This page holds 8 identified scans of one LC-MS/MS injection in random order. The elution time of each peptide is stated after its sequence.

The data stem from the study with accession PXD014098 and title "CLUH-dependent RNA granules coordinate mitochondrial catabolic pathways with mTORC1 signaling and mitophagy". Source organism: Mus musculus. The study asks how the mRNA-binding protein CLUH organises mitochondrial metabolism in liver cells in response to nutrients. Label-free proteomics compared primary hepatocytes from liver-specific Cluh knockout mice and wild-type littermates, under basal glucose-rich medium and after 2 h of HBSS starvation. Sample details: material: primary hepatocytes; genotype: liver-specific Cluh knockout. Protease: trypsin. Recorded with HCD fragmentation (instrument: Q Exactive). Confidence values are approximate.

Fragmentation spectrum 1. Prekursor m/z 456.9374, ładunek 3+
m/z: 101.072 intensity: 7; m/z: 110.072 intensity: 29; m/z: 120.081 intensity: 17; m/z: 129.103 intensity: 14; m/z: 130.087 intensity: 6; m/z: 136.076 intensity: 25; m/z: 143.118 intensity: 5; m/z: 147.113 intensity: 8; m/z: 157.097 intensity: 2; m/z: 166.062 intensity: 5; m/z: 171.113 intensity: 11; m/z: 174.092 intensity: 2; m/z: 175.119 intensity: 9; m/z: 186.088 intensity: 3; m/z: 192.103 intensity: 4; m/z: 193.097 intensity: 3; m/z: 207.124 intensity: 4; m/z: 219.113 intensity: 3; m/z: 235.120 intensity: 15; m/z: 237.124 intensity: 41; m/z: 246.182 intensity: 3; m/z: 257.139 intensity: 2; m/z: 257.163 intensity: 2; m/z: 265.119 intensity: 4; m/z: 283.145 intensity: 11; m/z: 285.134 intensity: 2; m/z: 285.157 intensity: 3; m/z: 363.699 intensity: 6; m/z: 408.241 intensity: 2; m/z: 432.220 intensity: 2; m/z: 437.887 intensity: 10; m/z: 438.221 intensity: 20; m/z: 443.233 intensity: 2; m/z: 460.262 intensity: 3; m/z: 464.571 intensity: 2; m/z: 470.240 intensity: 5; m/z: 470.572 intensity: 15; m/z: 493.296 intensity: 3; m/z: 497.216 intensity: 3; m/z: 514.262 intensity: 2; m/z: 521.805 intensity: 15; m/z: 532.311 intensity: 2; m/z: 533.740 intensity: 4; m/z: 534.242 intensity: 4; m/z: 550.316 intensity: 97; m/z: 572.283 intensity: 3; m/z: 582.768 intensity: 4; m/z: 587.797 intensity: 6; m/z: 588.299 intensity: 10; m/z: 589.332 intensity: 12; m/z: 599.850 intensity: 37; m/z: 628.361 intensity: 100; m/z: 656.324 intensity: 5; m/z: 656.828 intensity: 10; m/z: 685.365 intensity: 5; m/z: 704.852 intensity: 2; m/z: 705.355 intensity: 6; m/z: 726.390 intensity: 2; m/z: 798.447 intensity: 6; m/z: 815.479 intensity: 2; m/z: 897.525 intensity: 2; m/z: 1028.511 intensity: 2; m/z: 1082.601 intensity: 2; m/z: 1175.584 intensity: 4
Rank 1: LGVGGAVLLERER - firm
Peak identities: 628.361 is y12++; 550.316 is y10++; 599.850 is y11++; 521.805 is y9++; 129.103 is internal GV-CO; 589.332 is b12-NH3++; 171.113 is b2; 175.119 is y1; 798.447 is y6-NH3; 685.365 is y5-NH3; 143.118 is a2; 460.262 is y3; 285.157 is internal VGGA; 572.283 is y4-NH3; 493.296 is y8++; 186.088 is internal GGA; 157.097 is internal GV; 815.479 is y6; 897.525 is y7-NH3; 1082.601 is y10-NH3; 408.241 is y6++; 443.233 is y3-NH3
Eluted at 100.2 min

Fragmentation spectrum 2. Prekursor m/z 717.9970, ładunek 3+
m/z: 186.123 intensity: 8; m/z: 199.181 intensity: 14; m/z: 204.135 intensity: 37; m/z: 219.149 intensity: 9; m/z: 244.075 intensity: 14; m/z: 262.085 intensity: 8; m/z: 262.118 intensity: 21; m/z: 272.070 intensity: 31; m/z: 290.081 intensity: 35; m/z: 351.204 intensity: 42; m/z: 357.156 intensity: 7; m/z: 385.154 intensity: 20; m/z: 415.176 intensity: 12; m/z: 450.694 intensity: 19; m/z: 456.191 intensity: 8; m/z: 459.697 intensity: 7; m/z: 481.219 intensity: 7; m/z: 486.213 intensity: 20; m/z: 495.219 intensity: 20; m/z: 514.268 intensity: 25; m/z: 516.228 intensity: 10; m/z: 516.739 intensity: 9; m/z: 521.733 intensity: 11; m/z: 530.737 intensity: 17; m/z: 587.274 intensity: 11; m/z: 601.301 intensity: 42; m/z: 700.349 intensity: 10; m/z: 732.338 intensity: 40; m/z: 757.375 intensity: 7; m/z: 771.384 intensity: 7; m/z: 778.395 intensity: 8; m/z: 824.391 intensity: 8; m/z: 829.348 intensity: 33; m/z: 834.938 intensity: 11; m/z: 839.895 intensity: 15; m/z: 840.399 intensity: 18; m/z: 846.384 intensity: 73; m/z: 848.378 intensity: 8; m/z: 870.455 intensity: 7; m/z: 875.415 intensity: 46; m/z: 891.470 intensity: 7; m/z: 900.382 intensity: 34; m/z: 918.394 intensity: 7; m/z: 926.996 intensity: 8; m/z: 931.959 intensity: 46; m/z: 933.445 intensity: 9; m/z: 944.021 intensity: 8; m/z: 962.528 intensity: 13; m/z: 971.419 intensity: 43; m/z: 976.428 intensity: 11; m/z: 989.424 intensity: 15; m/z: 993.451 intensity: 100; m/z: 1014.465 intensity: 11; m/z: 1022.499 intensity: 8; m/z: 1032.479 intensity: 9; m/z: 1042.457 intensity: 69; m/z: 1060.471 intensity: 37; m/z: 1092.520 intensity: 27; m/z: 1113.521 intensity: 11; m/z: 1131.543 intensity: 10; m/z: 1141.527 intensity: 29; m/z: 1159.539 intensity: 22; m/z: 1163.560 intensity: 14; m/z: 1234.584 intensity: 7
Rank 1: EC[+57.0215]LAC[+57.0215]RGAAAVFNMSYFGK - firm
Peak identities: 993.451 is y8; 846.384 is y7; 1042.457 is b10-H2O; 875.415 is y16++; 931.959 is y17++; 971.419 is b9-H2O; 601.301 is y5; 351.204 is y3; 732.338 is y6; 1060.471 is b10; 204.135 is y2; 290.081 is b2; 900.382 is b8-H2O; 829.348 is b7-H2O; 272.070 is b2-H2O; 1141.527 is b11-H2O; 1092.520 is y9; 514.268 is y4; 1159.539 is b11; 262.118 is internal FN; 385.154 is b3-H2O; 495.219 is b9++; 486.213 is b9-H2O++; 450.694 is b8-H2O++; 840.399 is y15++ M+1; 530.737 is b10++; 989.424 is b9; 839.895 is y15++; 1163.560 is y10; 415.176 is b7-H2O++; 521.733 is b10-H2O++; 976.428 is y8-NH3; 1131.543 is a11; 1032.479 is a10; 262.085 is a2; 186.123 is y2-H2O; 456.191 is b4-H2O; 1234.584 is y11; 918.394 is b8; 459.697 is b8++
Eluted at 152.9 min

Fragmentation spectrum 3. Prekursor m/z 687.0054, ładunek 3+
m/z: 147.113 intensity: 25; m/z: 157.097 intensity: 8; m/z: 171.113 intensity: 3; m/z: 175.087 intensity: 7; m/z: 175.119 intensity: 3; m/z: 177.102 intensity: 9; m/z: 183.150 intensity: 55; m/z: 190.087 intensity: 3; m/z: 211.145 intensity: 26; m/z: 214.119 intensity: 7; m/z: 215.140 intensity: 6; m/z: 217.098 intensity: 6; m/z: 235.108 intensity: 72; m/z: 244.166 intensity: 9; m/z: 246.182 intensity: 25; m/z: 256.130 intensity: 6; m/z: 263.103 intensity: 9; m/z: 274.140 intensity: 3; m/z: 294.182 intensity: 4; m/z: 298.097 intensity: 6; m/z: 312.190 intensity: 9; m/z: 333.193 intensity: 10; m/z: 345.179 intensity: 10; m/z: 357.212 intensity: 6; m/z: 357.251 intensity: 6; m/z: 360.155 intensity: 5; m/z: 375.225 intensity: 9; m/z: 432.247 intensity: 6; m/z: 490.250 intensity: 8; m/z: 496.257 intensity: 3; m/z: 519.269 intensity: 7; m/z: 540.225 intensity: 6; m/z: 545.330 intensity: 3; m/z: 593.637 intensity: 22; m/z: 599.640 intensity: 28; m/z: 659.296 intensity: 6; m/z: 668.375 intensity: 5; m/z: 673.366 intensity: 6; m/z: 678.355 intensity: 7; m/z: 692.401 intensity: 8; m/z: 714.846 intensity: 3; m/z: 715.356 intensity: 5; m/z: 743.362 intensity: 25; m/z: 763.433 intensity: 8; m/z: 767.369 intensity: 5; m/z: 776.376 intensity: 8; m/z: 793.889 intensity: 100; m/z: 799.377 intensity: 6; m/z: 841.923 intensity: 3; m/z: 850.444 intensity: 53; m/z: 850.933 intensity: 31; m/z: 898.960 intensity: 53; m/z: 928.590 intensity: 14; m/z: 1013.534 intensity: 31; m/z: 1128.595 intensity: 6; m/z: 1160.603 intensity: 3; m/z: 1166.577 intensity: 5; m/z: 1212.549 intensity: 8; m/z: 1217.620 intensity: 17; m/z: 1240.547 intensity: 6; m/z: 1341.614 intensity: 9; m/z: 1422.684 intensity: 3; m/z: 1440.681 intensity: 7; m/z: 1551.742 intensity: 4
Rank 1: DFPLTGYVELRYDDEVK - firm
Peak identities: 793.889 is y13++; 235.108 is a2; 183.150 is internal PL-CO; 898.960 is y15++; 599.640 is y15+++; 211.145 is internal PL; 246.182 is y2; 743.362 is y12++; 147.113 is y1; 375.225 is y3; 263.103 is b2; 312.190 is internal PLT; 490.250 is y4; 519.269 is y8++; 215.140 is internal LT; 357.212 is y3-H2O; 360.155 is b3; 1166.577 is y9; 1551.742 is b13-H2O; 294.182 is internal PLT-H2O; 841.923 is y14-NH3++
Likely also present: SSVAVPYVIVPLK [z=2] - 274.140 is b3; 345.179 is b4; 357.251 is y3; 928.590 is y8
Eluted at 164.9 min

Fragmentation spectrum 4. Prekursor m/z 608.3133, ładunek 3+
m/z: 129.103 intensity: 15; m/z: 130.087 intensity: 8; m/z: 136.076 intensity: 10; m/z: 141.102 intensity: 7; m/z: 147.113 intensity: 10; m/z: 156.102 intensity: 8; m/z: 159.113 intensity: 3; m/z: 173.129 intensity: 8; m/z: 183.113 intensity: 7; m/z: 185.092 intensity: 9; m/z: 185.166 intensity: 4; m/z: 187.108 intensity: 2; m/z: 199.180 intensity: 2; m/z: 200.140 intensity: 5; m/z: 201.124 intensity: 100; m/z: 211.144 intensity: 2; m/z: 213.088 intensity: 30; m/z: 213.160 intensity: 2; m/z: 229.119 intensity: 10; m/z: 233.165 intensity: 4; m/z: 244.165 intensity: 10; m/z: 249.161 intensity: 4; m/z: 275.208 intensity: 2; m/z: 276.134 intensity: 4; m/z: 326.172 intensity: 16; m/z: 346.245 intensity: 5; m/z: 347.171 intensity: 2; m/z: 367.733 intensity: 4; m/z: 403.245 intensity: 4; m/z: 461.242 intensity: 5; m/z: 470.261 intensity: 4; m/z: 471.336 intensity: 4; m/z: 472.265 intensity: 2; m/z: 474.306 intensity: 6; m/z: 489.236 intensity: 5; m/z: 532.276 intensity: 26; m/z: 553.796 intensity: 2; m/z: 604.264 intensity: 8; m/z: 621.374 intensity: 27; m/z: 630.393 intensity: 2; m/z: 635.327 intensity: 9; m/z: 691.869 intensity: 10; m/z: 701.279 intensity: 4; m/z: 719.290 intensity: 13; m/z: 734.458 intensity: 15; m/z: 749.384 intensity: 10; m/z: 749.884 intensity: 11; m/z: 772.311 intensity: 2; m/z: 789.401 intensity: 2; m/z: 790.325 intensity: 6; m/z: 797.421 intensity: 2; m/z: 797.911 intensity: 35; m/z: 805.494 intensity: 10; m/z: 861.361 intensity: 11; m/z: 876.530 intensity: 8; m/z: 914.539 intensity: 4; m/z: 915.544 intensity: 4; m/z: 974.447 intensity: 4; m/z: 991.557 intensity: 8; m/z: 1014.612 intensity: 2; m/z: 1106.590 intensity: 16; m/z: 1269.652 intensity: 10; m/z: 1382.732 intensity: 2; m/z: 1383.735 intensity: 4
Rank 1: DIPDLYDDAAIFQAKK - firm
Peak identities: 201.124 is a2; 797.911 is y14++; 213.088 is internal PD; 621.374 is y5; 532.276 is y14+++; 326.172 is b3; 1106.590 is y10; 734.458 is y6; 129.103 is y1-H2O; 719.290 is internal PDLYDD; 749.884 is y13++ M+1; 136.076 is immonium Y; 749.384 is y13++; 691.869 is y12++; 1269.652 is y11; 229.119 is b2; 147.113 is y1; 805.494 is y7; 185.092 is internal PD-CO; 635.327 is y11++; 130.087 is y1-NH3; 876.530 is y8; 604.264 is internal PDLYD; 991.557 is y9; 474.306 is y4; 489.236 is internal PDLY; 346.245 is y3; 200.140 is internal AK; 367.733 is y6++; 276.134 is internal FQ; 553.796 is y10++; 789.401 is y14-NH3++; 275.208 is y2; 1382.732 is y12; 211.144 is internal IP; 347.171 is internal FQA
Eluted at 156.2 min

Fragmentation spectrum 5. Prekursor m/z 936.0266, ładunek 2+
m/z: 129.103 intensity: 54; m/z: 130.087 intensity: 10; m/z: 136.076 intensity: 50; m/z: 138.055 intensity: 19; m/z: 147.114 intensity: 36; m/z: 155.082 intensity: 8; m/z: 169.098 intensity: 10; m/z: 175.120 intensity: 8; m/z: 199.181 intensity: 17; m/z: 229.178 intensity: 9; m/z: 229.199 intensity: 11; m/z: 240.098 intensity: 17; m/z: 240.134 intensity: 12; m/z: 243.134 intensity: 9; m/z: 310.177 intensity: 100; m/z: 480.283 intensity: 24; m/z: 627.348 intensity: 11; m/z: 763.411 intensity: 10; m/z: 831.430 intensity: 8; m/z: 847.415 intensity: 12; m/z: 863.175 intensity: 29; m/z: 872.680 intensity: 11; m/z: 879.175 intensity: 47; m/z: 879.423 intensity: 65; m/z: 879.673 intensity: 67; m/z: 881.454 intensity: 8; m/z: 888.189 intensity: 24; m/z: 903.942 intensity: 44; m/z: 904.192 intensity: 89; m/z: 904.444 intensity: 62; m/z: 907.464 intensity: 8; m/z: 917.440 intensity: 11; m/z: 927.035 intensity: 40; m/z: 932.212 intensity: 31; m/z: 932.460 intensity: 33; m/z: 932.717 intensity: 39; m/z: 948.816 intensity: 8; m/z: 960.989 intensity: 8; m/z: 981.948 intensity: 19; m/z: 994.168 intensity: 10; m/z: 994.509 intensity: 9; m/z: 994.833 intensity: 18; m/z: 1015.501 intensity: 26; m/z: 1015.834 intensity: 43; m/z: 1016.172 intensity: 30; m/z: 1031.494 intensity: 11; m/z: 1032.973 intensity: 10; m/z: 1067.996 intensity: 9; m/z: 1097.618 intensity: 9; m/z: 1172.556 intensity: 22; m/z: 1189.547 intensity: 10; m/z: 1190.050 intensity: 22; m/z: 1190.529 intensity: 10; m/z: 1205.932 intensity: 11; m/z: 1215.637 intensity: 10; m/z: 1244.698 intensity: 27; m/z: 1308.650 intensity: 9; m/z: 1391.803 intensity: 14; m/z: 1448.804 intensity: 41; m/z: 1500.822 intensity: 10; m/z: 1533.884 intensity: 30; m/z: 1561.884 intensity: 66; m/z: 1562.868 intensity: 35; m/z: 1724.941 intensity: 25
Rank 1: VSALSVVRDLGFFGIYK - firm
Peak identities: 310.177 is y2; 1561.884 is b15; 129.103 is y1-H2O; 136.076 is immonium Y; 1448.804 is b14; 927.035 is precursor-H2O++; 147.114 is y1; 1533.884 is a15; 1244.698 is b12; 1724.941 is b16; 480.283 is y4; 240.134 is b3-H2O; 627.348 is y5; 1215.637 is y10; 1500.822 is y13; 130.087 is y1-NH3; 169.098 is b2-H2O; 1097.618 is b11; 831.430 is y7
Eluted at 218.8 min

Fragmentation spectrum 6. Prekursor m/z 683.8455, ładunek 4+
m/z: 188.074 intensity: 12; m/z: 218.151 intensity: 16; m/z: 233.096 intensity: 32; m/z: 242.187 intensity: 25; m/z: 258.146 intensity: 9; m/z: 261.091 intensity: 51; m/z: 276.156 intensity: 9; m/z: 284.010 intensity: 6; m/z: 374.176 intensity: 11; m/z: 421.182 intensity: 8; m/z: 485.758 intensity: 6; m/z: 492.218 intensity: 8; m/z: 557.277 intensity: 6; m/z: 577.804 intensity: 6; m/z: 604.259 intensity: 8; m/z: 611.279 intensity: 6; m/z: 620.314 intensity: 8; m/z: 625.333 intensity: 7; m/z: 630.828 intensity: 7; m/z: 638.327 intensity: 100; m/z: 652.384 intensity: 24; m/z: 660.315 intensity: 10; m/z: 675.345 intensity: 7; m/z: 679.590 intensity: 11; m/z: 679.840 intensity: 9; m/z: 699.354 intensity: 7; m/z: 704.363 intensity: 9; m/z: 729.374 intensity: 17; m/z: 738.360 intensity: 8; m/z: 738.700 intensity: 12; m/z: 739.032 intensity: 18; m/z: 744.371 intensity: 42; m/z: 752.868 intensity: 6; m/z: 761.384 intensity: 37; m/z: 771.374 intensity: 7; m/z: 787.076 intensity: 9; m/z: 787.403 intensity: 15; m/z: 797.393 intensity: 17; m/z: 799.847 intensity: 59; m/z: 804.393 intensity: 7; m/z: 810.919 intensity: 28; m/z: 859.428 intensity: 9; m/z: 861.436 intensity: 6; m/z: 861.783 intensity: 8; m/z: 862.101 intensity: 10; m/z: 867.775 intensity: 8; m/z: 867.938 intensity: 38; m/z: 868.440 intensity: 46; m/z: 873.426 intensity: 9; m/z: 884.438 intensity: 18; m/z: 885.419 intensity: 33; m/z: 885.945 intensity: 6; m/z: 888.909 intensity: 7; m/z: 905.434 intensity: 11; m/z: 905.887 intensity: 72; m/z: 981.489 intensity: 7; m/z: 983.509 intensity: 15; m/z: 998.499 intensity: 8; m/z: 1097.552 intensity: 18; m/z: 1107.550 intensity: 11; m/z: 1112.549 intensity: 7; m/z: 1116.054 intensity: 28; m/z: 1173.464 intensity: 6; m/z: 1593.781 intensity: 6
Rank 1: MELKPGDNLNVNFHLRTDPGHEAK - firm
Peak identities: 638.327 is y6; 261.091 is b2; 868.440 is y15++ M+1; 744.371 is y20+++; 867.938 is y15++; 761.384 is y13++; 885.419 is b8; 233.096 is a2; 810.919 is y14++; 1116.054 is y20++; 242.187 is internal LK; 218.151 is y2; 787.403 is y21+++ M+1; 374.176 is b3; 679.590 is precursor-NH3++++; 1107.550 is y20-NH3++; 679.840 is precursor-NH3++++ M+1; 859.428 is y15-NH3++; 787.076 is y21+++; 704.363 is y12++; 998.499 is b9; 620.314 is y6-H2O; 867.775 is y23+++; 421.182 is internal PGHE; 492.218 is internal PGHEA; 1112.549 is b10; 771.374 is b7; 630.828 is y11++; 752.868 is y13-NH3++; 611.279 is internal PGDNLN
Eluted at 106.2 min

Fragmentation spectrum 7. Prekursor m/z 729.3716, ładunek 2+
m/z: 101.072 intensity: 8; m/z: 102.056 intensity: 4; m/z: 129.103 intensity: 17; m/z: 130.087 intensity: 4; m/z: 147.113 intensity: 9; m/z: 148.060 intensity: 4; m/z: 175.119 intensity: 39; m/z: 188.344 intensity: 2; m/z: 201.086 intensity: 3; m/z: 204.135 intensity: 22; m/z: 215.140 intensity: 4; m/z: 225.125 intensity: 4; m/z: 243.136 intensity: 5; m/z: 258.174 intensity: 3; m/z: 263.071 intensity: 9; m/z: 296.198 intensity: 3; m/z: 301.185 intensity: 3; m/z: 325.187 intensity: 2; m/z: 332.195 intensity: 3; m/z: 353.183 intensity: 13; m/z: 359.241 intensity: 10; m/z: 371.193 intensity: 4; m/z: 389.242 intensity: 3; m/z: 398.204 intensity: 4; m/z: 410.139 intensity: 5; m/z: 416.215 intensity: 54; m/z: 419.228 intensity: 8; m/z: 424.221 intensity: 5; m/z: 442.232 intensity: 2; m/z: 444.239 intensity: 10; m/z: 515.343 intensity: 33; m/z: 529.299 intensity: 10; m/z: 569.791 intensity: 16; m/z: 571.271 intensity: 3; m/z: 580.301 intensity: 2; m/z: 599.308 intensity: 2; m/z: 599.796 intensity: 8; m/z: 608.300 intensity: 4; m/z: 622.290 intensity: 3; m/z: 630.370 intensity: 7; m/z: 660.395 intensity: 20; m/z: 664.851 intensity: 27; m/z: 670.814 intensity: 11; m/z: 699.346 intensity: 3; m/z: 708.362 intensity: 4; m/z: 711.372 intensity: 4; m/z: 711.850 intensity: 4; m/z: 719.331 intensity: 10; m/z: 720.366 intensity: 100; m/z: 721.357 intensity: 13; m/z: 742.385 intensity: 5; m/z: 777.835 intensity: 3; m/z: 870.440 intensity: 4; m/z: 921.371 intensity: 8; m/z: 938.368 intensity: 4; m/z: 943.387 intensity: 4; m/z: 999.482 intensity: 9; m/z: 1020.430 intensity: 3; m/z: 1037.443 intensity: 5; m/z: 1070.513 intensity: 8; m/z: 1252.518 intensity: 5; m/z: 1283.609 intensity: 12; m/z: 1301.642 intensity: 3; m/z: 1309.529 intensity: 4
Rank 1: ELQAEQEDRALR - firm
Peak identities: 720.366 is precursor-H2O++; 175.119 is y1; 515.343 is y4; 664.851 is y11++; 353.183 is b3-H2O; 1283.609 is b11; 359.241 is y3; 444.239 is y7++; 999.482 is y8-NH3; 101.072 is immonium Q; 599.796 is y10-NH3++; 1070.513 is y9-NH3; 630.370 is y5; 742.385 is y6-NH3; 424.221 is b4-H2O; 243.136 is b2; 102.056 is a1; 371.193 is b3; 608.300 is y10++; 215.140 is a2; 870.440 is y7-NH3; 225.125 is b2-H2O; 571.271 is b5; 201.086 is internal AE; 599.308 is y10-H2O++; 442.232 is b4
Eluted at 44.3 min

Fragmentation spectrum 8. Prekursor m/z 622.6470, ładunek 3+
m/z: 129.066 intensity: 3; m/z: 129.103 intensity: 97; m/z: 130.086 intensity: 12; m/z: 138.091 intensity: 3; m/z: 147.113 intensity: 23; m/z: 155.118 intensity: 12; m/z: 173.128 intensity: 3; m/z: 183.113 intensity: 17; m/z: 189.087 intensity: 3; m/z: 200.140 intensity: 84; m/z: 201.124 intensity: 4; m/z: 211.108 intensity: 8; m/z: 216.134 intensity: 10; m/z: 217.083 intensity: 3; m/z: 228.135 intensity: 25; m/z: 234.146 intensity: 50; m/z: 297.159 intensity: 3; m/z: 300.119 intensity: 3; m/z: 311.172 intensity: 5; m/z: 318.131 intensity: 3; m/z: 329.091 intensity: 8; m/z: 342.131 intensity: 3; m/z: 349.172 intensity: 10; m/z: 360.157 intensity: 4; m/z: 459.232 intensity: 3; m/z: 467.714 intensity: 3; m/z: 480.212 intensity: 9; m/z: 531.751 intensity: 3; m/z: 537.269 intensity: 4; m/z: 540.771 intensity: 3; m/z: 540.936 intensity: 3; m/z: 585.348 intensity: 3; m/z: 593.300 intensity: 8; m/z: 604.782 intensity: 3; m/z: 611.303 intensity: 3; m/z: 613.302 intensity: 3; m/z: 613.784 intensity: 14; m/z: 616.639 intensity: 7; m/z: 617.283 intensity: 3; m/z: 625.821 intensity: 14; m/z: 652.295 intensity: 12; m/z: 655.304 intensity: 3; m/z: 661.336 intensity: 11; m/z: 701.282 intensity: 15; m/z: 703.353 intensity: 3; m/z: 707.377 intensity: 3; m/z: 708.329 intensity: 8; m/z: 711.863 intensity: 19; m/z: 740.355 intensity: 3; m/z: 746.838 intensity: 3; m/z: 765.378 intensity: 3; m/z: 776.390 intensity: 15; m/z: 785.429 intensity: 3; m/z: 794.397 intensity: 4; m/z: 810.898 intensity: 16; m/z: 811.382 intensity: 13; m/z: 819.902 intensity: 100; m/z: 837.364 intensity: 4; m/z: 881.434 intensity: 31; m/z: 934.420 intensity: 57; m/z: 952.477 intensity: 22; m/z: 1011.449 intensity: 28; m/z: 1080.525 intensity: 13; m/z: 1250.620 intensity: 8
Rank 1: NLSETAGLQASSSETRSK - firm
Peak identities: 819.902 is y16++; 129.103 is y1-H2O; 200.140 is a2; 234.146 is y2; 881.434 is y8; 228.135 is b2; 147.113 is y1; 952.477 is y9; 711.863 is y14++; 183.113 is internal LS-H2O; 810.898 is y16-H2O++; 776.390 is y15++; 625.821 is y12++; 1080.525 is y10; 811.382 is y16-NH3++; 130.086 is y1-NH3; 661.336 is y13++; 216.134 is y2-H2O; 1250.620 is y12; 211.108 is b2-NH3; 616.639 is precursor-H2O+++; 794.397 is y7; 201.124 is internal LS; 655.304 is b7-H2O; 189.087 is internal SE-CO; 217.083 is internal SE; 540.771 is y10++; 300.119 is internal SET-H2O; 318.131 is internal SET; 297.159 is b3-H2O; 129.066 is internal AG; 707.377 is y6; 173.128 is internal LS-CO; 703.353 is y14-NH3++
Eluted at 51.0 min